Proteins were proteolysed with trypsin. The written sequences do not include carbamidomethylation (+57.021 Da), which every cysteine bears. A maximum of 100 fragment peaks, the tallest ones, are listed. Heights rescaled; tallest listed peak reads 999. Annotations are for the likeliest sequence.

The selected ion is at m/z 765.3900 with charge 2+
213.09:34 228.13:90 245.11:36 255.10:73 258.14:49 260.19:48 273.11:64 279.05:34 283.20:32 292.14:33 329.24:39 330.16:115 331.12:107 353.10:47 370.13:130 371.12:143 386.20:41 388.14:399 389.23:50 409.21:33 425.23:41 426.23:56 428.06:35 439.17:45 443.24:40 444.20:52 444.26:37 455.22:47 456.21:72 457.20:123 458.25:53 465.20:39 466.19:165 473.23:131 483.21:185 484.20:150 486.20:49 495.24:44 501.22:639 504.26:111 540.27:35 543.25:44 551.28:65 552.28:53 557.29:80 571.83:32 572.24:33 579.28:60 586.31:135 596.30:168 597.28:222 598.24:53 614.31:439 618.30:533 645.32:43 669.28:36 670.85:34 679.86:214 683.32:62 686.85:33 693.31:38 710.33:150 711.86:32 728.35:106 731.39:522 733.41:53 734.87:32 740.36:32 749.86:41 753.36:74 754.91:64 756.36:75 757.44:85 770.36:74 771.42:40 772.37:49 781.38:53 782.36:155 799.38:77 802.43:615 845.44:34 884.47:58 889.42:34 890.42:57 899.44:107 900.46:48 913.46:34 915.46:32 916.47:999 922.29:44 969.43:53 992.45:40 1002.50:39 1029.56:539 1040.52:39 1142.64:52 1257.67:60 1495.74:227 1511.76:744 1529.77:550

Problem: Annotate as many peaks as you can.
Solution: 260.19 (y_2+) | 389.23 (y_3+) | 504.26 (y_4+) | 618.30 (y_5+) | 731.39 (y_6+) | 802.43 (y_7+) | 916.47 (y_8+) | 1029.56 (y_9+) | 1142.64 (y_10+) | 571.83 (y_10++) | 1257.67 (y_11+) | 679.86 (y_12++) | 273.11 (b_3+) | 388.14 (b_4+) | 501.22 (b_5+) | 614.31 (b_6+) | 728.35 (b_7+) | 799.38 (b_8+) | 899.44 (y_8-NH3+) | 670.85 (y_12-H2O++) | 255.10 (b_3-H2O+) | 370.13 (b_4-H2O+) | 371.12 (b_4-NH3+) | 483.21 (b_5-H2O+) | 484.20 (b_5-NH3+) | 596.30 (b_6-H2O+) | 597.28 (b_6-NH3+) | 710.33 (b_7-H2O+) | 781.38 (b_8-H2O+) | 782.36 (b_8-NH3+) | 473.23 (a_5+) | 586.31 (a_6+) | 1529.77 (prec+) | 330.16 (internal TDL) | 331.12 (internal NTD) | 443.24 (internal TDLL) | 444.20 (internal NTDL)

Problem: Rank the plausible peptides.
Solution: {"GNTDLLNAINDEIK": "99%"}